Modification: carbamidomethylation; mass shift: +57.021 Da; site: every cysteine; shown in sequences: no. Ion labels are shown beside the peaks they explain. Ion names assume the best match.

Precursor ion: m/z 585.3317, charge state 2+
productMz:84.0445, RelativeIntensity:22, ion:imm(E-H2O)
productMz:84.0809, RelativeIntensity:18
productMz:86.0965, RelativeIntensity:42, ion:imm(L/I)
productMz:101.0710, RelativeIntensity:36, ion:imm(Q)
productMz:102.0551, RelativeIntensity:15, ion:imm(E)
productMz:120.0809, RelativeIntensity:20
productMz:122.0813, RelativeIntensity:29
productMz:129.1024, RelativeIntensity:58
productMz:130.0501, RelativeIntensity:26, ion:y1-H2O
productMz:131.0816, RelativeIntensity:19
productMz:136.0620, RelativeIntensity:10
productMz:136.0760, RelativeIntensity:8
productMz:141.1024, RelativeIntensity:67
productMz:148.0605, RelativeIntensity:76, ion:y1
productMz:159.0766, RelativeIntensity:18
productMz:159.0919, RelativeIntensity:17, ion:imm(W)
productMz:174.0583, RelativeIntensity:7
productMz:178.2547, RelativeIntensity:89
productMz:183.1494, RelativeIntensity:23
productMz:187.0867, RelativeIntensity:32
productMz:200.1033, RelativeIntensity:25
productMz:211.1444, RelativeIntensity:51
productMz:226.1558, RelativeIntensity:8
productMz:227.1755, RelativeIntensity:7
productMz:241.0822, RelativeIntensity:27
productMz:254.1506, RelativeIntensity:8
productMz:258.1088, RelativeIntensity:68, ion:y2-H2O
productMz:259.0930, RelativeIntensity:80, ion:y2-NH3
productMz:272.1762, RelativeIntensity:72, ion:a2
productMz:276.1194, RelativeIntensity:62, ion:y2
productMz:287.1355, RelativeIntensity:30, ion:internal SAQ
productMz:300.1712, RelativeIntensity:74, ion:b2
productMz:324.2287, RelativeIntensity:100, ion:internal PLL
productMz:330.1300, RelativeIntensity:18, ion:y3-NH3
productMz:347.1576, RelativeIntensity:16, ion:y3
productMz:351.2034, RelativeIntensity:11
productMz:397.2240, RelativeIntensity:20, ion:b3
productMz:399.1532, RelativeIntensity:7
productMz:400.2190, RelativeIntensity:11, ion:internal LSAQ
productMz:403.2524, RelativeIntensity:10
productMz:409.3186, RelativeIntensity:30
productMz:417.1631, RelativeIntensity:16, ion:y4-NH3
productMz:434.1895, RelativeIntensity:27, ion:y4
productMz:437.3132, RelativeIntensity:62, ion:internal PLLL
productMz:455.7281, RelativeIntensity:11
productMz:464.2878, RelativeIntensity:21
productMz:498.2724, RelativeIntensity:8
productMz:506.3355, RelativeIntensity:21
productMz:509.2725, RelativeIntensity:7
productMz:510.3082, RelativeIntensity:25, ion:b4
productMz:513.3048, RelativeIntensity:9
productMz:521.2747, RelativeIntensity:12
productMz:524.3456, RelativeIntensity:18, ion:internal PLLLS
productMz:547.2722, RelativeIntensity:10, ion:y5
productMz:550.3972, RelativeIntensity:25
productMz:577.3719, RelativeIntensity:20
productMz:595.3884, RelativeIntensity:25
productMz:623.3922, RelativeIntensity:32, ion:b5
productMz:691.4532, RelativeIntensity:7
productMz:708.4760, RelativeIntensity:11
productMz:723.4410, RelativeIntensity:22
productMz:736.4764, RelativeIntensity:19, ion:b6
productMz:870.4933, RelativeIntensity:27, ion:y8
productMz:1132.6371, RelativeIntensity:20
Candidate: LWPLLLSAQE
Estimated confidence: 99%
Next best: -
Modified residues: none; Formula: C56H88N12O15; Calculated monoisotopic mass: 1168.6492 Da; Share of listed intensity explained: 56%; Backbone bonds with an ion: 8 of 9; Taxon: Homo sapiens; Measured neutral mass: 1168.649 Da; Order taken from the database: L1-W2

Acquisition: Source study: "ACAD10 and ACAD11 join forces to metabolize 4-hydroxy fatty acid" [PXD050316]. Organism of origin: Homo sapiens. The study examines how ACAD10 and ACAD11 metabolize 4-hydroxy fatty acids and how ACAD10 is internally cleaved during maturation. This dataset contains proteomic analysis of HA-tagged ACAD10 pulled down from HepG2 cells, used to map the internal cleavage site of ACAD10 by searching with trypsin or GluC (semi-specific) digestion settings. Sample conditions: material: cell lysate affinity pull-down; extract: anti-HA pull-down. Enzyme: Glu-C. MS2 spectra: HCD, acquired on Orbitrap Fusion Lumos.